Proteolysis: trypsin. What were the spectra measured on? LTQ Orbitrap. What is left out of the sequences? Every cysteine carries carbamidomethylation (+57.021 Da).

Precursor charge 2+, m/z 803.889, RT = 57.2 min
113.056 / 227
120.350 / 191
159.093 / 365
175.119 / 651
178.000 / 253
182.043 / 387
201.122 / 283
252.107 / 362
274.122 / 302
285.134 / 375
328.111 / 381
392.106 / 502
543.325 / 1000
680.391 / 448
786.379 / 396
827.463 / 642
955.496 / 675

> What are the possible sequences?
- DM(ox)EFIQFHPTGLR: 99%

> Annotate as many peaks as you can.
ion	m/z
y1	175.119
y5	543.325
y6	680.391
y7	827.463
y8	955.496
b3	392.106
b3-CH4SO	328.111
FH internal	285.134

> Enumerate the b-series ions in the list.
b3.